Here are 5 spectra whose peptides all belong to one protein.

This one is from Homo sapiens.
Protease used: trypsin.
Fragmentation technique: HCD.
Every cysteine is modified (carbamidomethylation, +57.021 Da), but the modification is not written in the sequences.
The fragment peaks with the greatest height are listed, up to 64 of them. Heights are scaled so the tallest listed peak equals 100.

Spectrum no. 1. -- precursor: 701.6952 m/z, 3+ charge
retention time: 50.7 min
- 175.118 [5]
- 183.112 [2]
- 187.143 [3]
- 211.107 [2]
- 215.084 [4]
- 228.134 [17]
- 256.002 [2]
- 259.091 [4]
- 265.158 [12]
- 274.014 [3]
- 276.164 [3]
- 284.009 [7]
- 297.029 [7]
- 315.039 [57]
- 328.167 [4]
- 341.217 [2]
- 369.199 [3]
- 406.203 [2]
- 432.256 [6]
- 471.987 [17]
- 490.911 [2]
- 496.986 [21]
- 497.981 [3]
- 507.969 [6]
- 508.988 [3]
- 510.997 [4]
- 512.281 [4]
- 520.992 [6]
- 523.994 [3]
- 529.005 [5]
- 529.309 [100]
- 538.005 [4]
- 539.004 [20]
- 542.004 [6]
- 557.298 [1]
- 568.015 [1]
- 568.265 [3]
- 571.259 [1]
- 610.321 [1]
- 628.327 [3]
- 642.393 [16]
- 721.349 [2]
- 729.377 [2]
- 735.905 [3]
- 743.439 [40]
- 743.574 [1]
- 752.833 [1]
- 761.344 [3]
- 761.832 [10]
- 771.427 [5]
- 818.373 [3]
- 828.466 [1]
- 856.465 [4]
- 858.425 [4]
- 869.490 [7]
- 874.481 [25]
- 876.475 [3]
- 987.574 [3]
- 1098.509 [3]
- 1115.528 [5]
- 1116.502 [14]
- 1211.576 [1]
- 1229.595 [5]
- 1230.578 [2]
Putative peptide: LNIN[+0.9840]TATEEELMTLPGVTR [99%]
Peak assignments:
- 175.118 [5] (y1)
- 183.112 [2] (unassigned)
- 187.143 [3] (unassigned)
- 211.107 [2] (b2-NH3)
- 215.084 [4] (unassigned)
- 228.134 [17] (b2)
- 256.002 [2] (unassigned)
- 259.091 [4] (internal-EE)
- 265.158 [12] (y5^2)
- 274.014 [3] (unassigned)
- 276.164 [3] (y2)
- 284.009 [7] (unassigned)
- 297.029 [7] (unassigned)
- 315.039 [57] (unassigned)
- 328.167 [4] (unassigned)
- 341.217 [2] (b3)
- 369.199 [3] (unassigned)
- 406.203 [2] (unassigned)
- 432.256 [6] (y4)
- 471.987 [17] (unassigned)
- 490.911 [2] (unassigned)
- 496.986 [21] (unassigned)
- 497.981 [3] (unassigned)
- 507.969 [6] (unassigned)
- 508.988 [3] (unassigned)
- 510.997 [4] (unassigned)
- 512.281 [4] (y5-NH3)
- 520.992 [6] (unassigned)
- 523.994 [3] (unassigned)
- 529.005 [5] (unassigned)
- 529.309 [100] (y5)
- 538.005 [4] (unassigned)
- 539.004 [20] (unassigned)
- 542.004 [6] (unassigned)
- 557.298 [1] (b5)
- 568.015 [1] (unassigned)
- 568.265 [3] (unassigned)
- 571.259 [1] (unassigned)
- 610.321 [1] (b6-H2O)
- 628.327 [3] (b6)
- 642.393 [16] (y6)
- 721.349 [2] (unassigned)
- 729.377 [2] (b7)
- 735.905 [3] (unassigned)
- 743.439 [40] (y7)
- 743.574 [1] (unassigned)
- 752.833 [1] (unassigned)
- 761.344 [3] (unassigned)
- 761.832 [10] (unassigned)
- 771.427 [5] (unassigned)
- 818.373 [3] (unassigned)
- 828.466 [1] (unassigned)
- 856.465 [4] (y8-H2O)
- 858.425 [4] (b8)
- 869.490 [7] (unassigned)
- 874.481 [25] (y8)
- 876.475 [3] (unassigned)
- 987.574 [3] (y9)
- 1098.509 [3] (unassigned)
- 1115.528 [5] (unassigned)
- 1116.502 [14] (b10)
- 1211.576 [1] (b11-H2O)
- 1229.595 [5] (b11)
- 1230.578 [2] (unassigned)

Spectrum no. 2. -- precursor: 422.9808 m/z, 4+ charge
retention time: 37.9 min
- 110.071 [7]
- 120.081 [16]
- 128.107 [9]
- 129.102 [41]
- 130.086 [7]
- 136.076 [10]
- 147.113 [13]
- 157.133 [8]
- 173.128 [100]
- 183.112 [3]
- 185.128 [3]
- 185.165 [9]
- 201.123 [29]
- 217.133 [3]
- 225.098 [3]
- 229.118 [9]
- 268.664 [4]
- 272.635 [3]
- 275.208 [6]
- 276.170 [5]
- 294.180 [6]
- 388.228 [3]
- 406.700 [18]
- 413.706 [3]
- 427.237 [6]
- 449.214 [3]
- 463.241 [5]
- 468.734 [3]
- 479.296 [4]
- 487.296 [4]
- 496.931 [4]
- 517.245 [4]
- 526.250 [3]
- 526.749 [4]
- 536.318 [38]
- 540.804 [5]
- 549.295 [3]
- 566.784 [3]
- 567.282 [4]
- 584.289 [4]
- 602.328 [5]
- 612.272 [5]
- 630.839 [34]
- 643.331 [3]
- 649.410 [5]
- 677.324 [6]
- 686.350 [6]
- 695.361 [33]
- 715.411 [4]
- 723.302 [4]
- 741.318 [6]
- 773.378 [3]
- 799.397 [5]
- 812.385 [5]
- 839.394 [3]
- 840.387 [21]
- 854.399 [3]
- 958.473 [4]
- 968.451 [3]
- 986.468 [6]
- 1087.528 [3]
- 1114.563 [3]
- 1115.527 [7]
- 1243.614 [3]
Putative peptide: SIVEYREYIGGFKK [99%]
Peak assignments:
- 110.071 [7] (unassigned)
- 120.081 [16] (immonium F)
- 128.107 [9] (unassigned)
- 129.102 [41] (y1-H2O)
- 130.086 [7] (y1-NH3)
- 136.076 [10] (immonium Y)
- 147.113 [13] (y1)
- 157.133 [8] (unassigned)
- 173.128 [100] (a2)
- 183.112 [3] (b2-H2O)
- 185.128 [3] (unassigned)
- 185.165 [9] (unassigned)
- 201.123 [29] (b2)
- 217.133 [3] (unassigned)
- 225.098 [3] (unassigned)
- 229.118 [9] (internal-VE)
- 268.664 [4] (y5^2)
- 272.635 [3] (unassigned)
- 275.208 [6] (y2)
- 276.170 [5] (internal-FK)
- 294.180 [6] (unassigned)
- 388.228 [3] (unassigned)
- 406.700 [18] (unassigned)
- 413.706 [3] (unassigned)
- 427.237 [6] (unassigned)
- 449.214 [3] (internal-EYR)
- 463.241 [5] (unassigned)
- 468.734 [3] (unassigned)
- 479.296 [4] (y4)
- 487.296 [4] (unassigned)
- 496.931 [4] (y12^3)
- 517.245 [4] (unassigned)
- 526.250 [3] (unassigned)
- 526.749 [4] (unassigned)
- 536.318 [38] (y5)
- 540.804 [5] (unassigned)
- 549.295 [3] (unassigned)
- 566.784 [3] (unassigned)
- 567.282 [4] (unassigned)
- 584.289 [4] (unassigned)
- 602.328 [5] (unassigned)
- 612.272 [5] (unassigned)
- 630.839 [34] (y10^2)
- 643.331 [3] (unassigned)
- 649.410 [5] (unassigned)
- 677.324 [6] (unassigned)
- 686.350 [6] (y11-H2O^2)
- 695.361 [33] (y11^2)
- 715.411 [4] (unassigned)
- 723.302 [4] (unassigned)
- 741.318 [6] (unassigned)
- 773.378 [3] (unassigned)
- 799.397 [5] (unassigned)
- 812.385 [5] (unassigned)
- 839.394 [3] (unassigned)
- 840.387 [21] (unassigned)
- 854.399 [3] (unassigned)
- 958.473 [4] (unassigned)
- 968.451 [3] (unassigned)
- 986.468 [6] (unassigned)
- 1087.528 [3] (unassigned)
- 1114.563 [3] (unassigned)
- 1115.527 [7] (unassigned)
- 1243.614 [3] (unassigned)

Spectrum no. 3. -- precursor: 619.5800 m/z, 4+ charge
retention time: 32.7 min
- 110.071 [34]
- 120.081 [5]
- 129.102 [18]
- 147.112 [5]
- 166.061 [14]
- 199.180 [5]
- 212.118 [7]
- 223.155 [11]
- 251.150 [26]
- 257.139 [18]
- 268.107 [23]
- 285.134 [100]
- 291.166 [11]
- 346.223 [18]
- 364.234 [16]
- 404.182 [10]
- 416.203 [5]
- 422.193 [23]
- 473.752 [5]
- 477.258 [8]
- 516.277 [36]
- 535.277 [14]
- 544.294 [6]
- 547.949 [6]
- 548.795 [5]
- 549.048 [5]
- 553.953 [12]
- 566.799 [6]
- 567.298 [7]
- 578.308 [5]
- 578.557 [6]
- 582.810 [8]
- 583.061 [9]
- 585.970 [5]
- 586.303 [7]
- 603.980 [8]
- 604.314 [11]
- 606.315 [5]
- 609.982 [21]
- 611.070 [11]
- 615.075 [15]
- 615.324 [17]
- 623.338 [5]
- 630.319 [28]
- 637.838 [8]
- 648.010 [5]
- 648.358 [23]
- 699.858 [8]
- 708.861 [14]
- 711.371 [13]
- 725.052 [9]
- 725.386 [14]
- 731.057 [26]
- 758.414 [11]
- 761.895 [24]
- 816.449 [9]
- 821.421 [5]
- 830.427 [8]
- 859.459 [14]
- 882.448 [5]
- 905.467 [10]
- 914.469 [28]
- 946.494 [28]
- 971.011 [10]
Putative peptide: FHHLIPAHTFTNISTKNPQGSK [99%]
Peak assignments:
- 110.071 [34] (immonium H)
- 120.081 [5] (immonium F)
- 129.102 [18] (y1-H2O)
- 147.112 [5] (y1)
- 166.061 [14] (unassigned)
- 199.180 [5] (unassigned)
- 212.118 [7] (unassigned)
- 223.155 [11] (internal-HL-CO)
- 251.150 [26] (internal-HL)
- 257.139 [18] (a2)
- 268.107 [23] (unassigned)
- 285.134 [100] (b2)
- 291.166 [11] (y3)
- 346.223 [18] (unassigned)
- 364.234 [16] (internal-HLI)
- 404.182 [10] (b3-H2O)
- 416.203 [5] (unassigned)
- 422.193 [23] (b3)
- 473.752 [5] (y9^2)
- 477.258 [8] (b8^2)
- 516.277 [36] (y5)
- 535.277 [14] (b4)
- 544.294 [6] (unassigned)
- 547.949 [6] (unassigned)
- 548.795 [5] (unassigned)
- 549.048 [5] (unassigned)
- 553.953 [12] (y15^3)
- 566.799 [6] (unassigned)
- 567.298 [7] (unassigned)
- 578.308 [5] (y11-H2O^2)
- 578.557 [6] (unassigned)
- 582.810 [8] (y21^4)
- 583.061 [9] (y21^4 M+1)
- 585.970 [5] (unassigned)
- 586.303 [7] (unassigned)
- 603.980 [8] (unassigned)
- 604.314 [11] (unassigned)
- 606.315 [5] (unassigned)
- 609.982 [21] (y17^3)
- 611.070 [11] (unassigned)
- 615.075 [15] (prec-H2O^4)
- 615.324 [17] (prec-NH3^4)
- 623.338 [5] (unassigned)
- 630.319 [28] (y6)
- 637.838 [8] (y12^2)
- 648.010 [5] (unassigned)
- 648.358 [23] (b5)
- 699.858 [8] (b12-H2O^2)
- 708.861 [14] (b12^2)
- 711.371 [13] (y13^2)
- 725.052 [9] (unassigned)
- 725.386 [14] (unassigned)
- 731.057 [26] (y20^3)
- 758.414 [11] (y7)
- 761.895 [24] (y14^2)
- 816.449 [9] (b7)
- 821.421 [5] (y15-H2O^2)
- 830.427 [8] (y15^2)
- 859.459 [14] (y8)
- 882.448 [5] (unassigned)
- 905.467 [10] (y17-H2O^2)
- 914.469 [28] (y17^2)
- 946.494 [28] (y9)
- 971.011 [10] (y18^2)

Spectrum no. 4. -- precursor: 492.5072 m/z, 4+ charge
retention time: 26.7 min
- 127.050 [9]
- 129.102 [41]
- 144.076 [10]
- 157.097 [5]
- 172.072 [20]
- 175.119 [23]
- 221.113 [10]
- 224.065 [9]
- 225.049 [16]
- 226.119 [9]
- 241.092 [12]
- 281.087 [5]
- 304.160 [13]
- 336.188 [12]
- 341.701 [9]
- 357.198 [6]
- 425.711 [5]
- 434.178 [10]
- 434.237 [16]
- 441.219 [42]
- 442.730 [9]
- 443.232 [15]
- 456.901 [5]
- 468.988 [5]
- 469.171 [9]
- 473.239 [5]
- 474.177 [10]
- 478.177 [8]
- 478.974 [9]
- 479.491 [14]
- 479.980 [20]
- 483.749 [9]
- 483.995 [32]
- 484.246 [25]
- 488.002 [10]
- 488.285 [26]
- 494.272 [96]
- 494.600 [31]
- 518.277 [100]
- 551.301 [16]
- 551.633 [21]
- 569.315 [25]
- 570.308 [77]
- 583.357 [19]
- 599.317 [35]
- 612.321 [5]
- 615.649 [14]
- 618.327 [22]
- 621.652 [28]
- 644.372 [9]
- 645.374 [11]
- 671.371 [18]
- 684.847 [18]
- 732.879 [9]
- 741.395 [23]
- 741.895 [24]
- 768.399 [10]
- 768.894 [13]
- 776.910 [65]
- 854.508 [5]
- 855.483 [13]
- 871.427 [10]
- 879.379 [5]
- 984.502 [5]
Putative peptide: NGSGVALERSEANIKHER [99%]
Peak assignments:
- 127.050 [9] (unassigned)
- 129.102 [41] (internal-GV-CO)
- 144.076 [10] (a2)
- 157.097 [5] (internal-GV)
- 172.072 [20] (b2)
- 175.119 [23] (y1)
- 221.113 [10] (y3^2)
- 224.065 [9] (unassigned)
- 225.049 [16] (unassigned)
- 226.119 [9] (unassigned)
- 241.092 [12] (b3-H2O)
- 281.087 [5] (unassigned)
- 304.160 [13] (y2)
- 336.188 [12] (unassigned)
- 341.701 [9] (y5^2)
- 357.198 [6] (unassigned)
- 425.711 [5] (unassigned)
- 434.178 [10] (unassigned)
- 434.237 [16] (y7^2)
- 441.219 [42] (y3)
- 442.730 [9] (b9^2)
- 443.232 [15] (unassigned)
- 456.901 [5] (y11^3)
- 468.988 [5] (unassigned)
- 469.171 [9] (unassigned)
- 473.239 [5] (unassigned)
- 474.177 [10] (unassigned)
- 478.177 [8] (unassigned)
- 478.974 [9] (unassigned)
- 479.491 [14] (unassigned)
- 479.980 [20] (unassigned)
- 483.749 [9] (unassigned)
- 483.995 [32] (unassigned)
- 484.246 [25] (unassigned)
- 488.002 [10] (prec-H2O^4)
- 488.285 [26] (unassigned)
- 494.272 [96] (unassigned)
- 494.600 [31] (y12^3)
- 518.277 [100] (y13^3)
- 551.301 [16] (y14^3)
- 551.633 [21] (y14^3 M+1)
- 569.315 [25] (y4)
- 570.308 [77] (y15^3)
- 583.357 [19] (unassigned)
- 599.317 [35] (b7)
- 612.321 [5] (unassigned)
- 615.649 [14] (unassigned)
- 618.327 [22] (y17^3)
- 621.652 [28] (unassigned)
- 644.372 [9] (unassigned)
- 645.374 [11] (unassigned)
- 671.371 [18] (unassigned)
- 684.847 [18] (y11^2)
- 732.879 [9] (y12-NH3^2)
- 741.395 [23] (y12^2)
- 741.895 [24] (y12^2 M+1)
- 768.399 [10] (y13-NH3^2)
- 768.894 [13] (y13-NH3^2 M+1)
- 776.910 [65] (y13^2)
- 854.508 [5] (unassigned)
- 855.483 [13] (unassigned)
- 871.427 [10] (unassigned)
- 879.379 [5] (unassigned)
- 984.502 [5] (unassigned)

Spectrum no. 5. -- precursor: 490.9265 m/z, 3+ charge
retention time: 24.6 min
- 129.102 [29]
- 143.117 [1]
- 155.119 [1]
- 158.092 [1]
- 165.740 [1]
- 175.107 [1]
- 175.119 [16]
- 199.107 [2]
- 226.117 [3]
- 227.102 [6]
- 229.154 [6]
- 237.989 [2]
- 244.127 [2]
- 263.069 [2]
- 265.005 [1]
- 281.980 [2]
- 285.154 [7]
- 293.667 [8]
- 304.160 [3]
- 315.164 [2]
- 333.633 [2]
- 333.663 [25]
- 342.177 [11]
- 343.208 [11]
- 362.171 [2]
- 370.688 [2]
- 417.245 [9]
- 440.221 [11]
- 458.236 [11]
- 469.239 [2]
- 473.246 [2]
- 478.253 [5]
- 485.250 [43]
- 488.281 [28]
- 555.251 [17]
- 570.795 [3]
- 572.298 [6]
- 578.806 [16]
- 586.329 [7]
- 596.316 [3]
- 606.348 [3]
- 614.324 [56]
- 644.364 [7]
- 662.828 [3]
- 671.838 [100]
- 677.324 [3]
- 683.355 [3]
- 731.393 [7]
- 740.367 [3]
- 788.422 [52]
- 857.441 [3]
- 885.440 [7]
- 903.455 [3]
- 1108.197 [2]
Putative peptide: KDAPRN[+0.9840]GSGVALER [99%]
Peak assignments:
- 129.102 [29] (unassigned)
- 143.117 [1] (unassigned)
- 155.119 [1] (unassigned)
- 158.092 [1] (y1-NH3)
- 165.740 [1] (unassigned)
- 175.107 [1] (unassigned)
- 175.119 [16] (y1)
- 199.107 [2] (unassigned)
- 226.117 [3] (b2-H2O)
- 227.102 [6] (b2-NH3)
- 229.154 [6] (unassigned)
- 237.989 [2] (unassigned)
- 244.127 [2] (b2)
- 263.069 [2] (unassigned)
- 265.005 [1] (unassigned)
- 281.980 [2] (unassigned)
- 285.154 [7] (unassigned)
- 293.667 [8] (unassigned)
- 304.160 [3] (y2)
- 315.164 [2] (b3)
- 333.633 [2] (unassigned)
- 333.663 [25] (b6-NH3^2)
- 342.177 [11] (b6^2)
- 343.208 [11] (unassigned)
- 362.171 [2] (b7-NH3^2)
- 370.688 [2] (b7^2)
- 417.245 [9] (y3)
- 440.221 [11] (internal-DAPR)
- 458.236 [11] (unassigned)
- 469.239 [2] (unassigned)
- 473.246 [2] (unassigned)
- 478.253 [5] (unassigned)
- 485.250 [43] (prec-NH3^3)
- 488.281 [28] (y4)
- 555.251 [17] (unassigned)
- 570.795 [3] (unassigned)
- 572.298 [6] (unassigned)
- 578.806 [16] (y11^2)
- 586.329 [7] (unassigned)
- 596.316 [3] (unassigned)
- 606.348 [3] (unassigned)
- 614.324 [56] (y12^2)
- 644.364 [7] (y6)
- 662.828 [3] (y13-H2O^2)
- 671.838 [100] (y13^2)
- 677.324 [3] (unassigned)
- 683.355 [3] (unassigned)
- 731.393 [7] (unassigned)
- 740.367 [3] (b7)
- 788.422 [52] (y8)
- 857.441 [3] (unassigned)
- 885.440 [7] (y9-H2O)
- 903.455 [3] (y9)
- 1108.197 [2] (unassigned)

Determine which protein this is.
Endonuclease/exonuclease/phosphatase family domain-containing protein 1 (EEPD1, Q7L9B9).

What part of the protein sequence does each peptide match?
LNINTATEEELMTLPGVTR (40-58), SIVEYREYIGGFKK (63-76), FHHLIPAHTFTNISTKNPQGSK (466-487), KDAPRNGSGVALER (547-560), NGSGVALERSEANIKHER (552-569).

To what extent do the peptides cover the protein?
They cover 78 of 569 residues (14%).